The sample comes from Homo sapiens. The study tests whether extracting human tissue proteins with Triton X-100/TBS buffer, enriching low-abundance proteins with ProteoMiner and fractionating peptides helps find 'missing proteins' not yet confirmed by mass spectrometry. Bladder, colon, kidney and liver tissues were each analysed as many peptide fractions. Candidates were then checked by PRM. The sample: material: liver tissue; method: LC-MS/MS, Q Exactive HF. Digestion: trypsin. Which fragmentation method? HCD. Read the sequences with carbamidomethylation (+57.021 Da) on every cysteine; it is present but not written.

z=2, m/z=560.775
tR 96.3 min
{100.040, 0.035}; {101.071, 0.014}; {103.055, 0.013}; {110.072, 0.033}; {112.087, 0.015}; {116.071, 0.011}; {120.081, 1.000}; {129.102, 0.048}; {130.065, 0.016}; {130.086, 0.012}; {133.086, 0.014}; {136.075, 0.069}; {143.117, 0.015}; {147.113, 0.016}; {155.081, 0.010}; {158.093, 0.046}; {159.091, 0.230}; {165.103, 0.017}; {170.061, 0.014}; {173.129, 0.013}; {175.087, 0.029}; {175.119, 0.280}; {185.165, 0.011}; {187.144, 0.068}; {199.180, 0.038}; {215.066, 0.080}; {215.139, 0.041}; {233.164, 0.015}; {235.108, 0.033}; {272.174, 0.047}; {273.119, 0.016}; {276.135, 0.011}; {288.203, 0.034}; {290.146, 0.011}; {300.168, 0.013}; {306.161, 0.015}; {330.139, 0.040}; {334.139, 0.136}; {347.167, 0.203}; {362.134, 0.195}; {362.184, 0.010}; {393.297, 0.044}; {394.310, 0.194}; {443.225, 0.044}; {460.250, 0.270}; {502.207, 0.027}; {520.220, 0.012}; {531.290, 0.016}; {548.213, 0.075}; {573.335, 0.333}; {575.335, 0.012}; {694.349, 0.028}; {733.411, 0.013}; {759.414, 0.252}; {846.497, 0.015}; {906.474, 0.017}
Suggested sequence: (ac)-GDFWLLGDR
Chance of being right: 99%
Mods: acetylation on the N-terminus | Theoretical neutral mass: 1119.5349 Da | Measured neutral mass: 1119.535 Da
Marked peaks: 100.040 (b1) | 112.087 (imm(R-NH3)) | 120.081 (imm(F)) | 158.093 (y1-NH3) | 159.091 (imm(W)) | 175.119 (y1) | 215.066 (b2) | 272.174 (internal-WL-CO) | 273.119 (y2-NH3) | 290.146 (y2) | 300.168 (internal-WL) | 330.139 (y3-NH3) | 334.139 (a3) | 347.167 (y3) | 362.134 (b3) | 443.225 (y4-NH3) | 460.250 (y4) | 520.220 (a4) | 548.213 (b4) | 573.335 (y5) | 759.414 (y6) | 906.474 (y7)